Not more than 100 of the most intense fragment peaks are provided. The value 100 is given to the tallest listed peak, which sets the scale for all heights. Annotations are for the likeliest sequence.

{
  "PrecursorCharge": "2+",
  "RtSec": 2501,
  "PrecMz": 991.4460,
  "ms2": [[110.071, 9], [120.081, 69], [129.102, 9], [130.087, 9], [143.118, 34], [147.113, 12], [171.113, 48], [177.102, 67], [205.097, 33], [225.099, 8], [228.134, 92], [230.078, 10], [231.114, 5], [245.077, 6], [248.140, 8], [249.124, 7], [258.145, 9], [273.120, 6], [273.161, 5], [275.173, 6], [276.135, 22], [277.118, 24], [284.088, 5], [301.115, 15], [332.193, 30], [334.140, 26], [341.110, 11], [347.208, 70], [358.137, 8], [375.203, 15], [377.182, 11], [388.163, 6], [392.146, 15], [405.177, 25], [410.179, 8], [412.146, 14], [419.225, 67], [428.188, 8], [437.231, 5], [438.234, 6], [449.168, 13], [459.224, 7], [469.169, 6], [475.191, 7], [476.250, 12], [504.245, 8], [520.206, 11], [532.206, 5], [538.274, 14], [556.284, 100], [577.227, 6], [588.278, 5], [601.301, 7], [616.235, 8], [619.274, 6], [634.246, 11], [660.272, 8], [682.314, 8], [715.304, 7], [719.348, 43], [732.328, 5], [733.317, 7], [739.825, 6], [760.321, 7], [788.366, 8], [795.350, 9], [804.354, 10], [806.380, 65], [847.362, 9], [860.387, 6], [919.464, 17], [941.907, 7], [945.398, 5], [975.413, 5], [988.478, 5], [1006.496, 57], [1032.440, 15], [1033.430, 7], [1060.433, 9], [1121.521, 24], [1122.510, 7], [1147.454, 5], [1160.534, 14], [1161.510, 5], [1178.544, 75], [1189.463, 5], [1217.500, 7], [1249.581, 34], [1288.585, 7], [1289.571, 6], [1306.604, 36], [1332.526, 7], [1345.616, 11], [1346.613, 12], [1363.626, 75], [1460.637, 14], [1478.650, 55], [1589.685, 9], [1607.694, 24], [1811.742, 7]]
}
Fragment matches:
147.11 y1 +K
275.17 y2 +Q
332.19 y3 +G
419.23 y4 +S
556.28 y5 +H
719.35 y6 +Y
806.38 y7 +S
919.46 y8 +L
1006.50 y9 +S
1121.52 y10 +D
1178.54 y11 +G
1249.58 y12 +A
1306.60 y13 +G
1363.63 y14 +G
682.31 y14++
1478.65 y15 +D
739.83 y15++
1607.69 y16 +E
941.91 y19++ +AGF
171.11 b2 +VA
228.13 b3 +G
375.20 b4 +F
504.25 b5 +E
619.27 b6 +D
733.32 b8 +GG
804.35 b9 +A
129.10 y1-H2O
130.09 y1-NH3
258.15 y2-NH3
538.27 y5-H2O
788.37 y7-H2O
988.48 y9-H2O
1160.53 y11-H2O
1161.51 y11-NH3
1288.59 y13-H2O
1289.57 y13-NH3
1345.62 y14-H2O
1460.64 y15-H2O
1589.69 y16-H2O
795.35 y16-H2O++
715.30 b8-H2O
143.12 a2
347.21 a4
476.25 a5
177.10 internal-GF-CO
205.10 internal-GF
225.10 internal-HS
230.08 internal-DGG
245.08 internal-ED
249.12 internal-FE-CO
273.12 internal-SGQ
276.14 internal-AGF
277.12 internal-FE
301.12 internal-DGGA
334.14 internal-GFE
388.16 internal-SYH
392.15 internal-FED
405.18 internal-AGFE
410.18 internal-HSGQ
449.17 internal-GFED
475.19 internal-SYHS
110.07 immonium H
120.08 immonium F
1346.61 y14-H2O M+1
Peptide matches: {"VAGFEDGGAGDSLSYHSGQK": "99%"}
PTMs: none; Elemental formula: C84H124N24O32; Error: -2.0 ppm; Species: Homo sapiens; Order taken from the database: none

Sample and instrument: Material from Homo sapiens was analysed. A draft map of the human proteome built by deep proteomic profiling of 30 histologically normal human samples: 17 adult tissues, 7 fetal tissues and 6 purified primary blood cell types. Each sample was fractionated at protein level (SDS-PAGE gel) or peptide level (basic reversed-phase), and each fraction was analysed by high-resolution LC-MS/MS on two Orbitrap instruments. Experimental condition: clinical group: histologically normal; time: adult; material: urinary bladder; extract: basic reversed-phase peptide fractionation; method: basic reversed-phase fractionation, LTQ Orbitrap Elite; fraction: 02. Fragmentation used: HCD.